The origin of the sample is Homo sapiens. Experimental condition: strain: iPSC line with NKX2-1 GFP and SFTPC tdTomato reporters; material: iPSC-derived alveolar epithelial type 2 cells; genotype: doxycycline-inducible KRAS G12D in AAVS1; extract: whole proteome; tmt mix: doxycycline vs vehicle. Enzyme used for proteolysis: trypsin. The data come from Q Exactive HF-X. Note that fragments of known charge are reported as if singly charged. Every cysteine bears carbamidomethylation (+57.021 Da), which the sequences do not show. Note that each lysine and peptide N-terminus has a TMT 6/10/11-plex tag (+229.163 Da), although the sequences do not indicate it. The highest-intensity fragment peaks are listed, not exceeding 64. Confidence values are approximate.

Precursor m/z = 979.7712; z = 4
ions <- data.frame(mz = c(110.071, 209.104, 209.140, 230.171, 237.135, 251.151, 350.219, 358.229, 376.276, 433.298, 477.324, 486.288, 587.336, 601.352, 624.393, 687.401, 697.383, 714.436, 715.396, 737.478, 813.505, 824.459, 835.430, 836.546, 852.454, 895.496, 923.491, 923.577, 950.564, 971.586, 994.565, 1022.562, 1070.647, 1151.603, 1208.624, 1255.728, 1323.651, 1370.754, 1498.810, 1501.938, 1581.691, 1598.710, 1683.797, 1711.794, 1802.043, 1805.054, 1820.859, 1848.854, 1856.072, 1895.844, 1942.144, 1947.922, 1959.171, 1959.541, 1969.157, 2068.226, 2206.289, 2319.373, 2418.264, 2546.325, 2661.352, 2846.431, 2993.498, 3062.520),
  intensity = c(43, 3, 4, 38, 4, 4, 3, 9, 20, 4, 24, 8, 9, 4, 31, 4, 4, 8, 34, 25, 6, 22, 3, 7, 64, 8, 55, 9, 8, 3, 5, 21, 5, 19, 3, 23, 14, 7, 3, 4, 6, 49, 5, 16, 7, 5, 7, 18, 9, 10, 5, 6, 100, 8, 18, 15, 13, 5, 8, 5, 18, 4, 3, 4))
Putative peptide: QQTQHAVEGDCDIHVLKQDGQFSVLFTK (confidence 99%)
Modified residues: only the fixed ones
Molecular formula: C164[13C]12H278N43[15N]3O52S
Theoretical neutral mass: 3915.0558 Da
Precursor error: -0.0 ppm
Share of listed intensity explained: 81%
From protein: Alpha-2-HS-glycoprotein (AHSG, P12763)
Location: 104-131
Fragment matches:
- H immonium, 110.07
- internal-HA, 209.10
- internal-HV-CO, 209.14
- tag ion, 230.17
- internal-HV, 237.14
- internal-IH, 251.15
- internal-IHV, 350.22
- b1, 358.23
- y1, 376.28
- y2, 477.32
- b2, 486.29
- b3, 587.34
- internal-KQD, 601.35
- y3, 624.39
- a4, 687.40
- b4-H2O, 697.38
- internal-LKQD, 714.44
- b4, 715.40
- y4, 737.48
- a5, 824.46
- b5-NH3, 835.43
- y5, 836.55
- b5, 852.45
- a6, 895.50
- b6, 923.49
- y6, 923.58
- a7, 994.57
- b7, 1022.56
- y7, 1070.65
- b8, 1151.60
- b9, 1208.62
- y9, 1255.73
- b10, 1323.65
- y10, 1370.75
- y11, 1498.81
- b12-NH3, 1581.69
- b12, 1598.71
- a13, 1683.80
- b13, 1711.79
- a14, 1820.86
- b14, 1848.85
- y12, 1856.07
- b15, 1947.92
- y13, 1969.16
- y14, 2068.23
- b17, 2418.26
- b18, 2546.33
- b19, 2661.35
- b21, 2846.43
- b22, 2993.50
- b23-H2O, 3062.52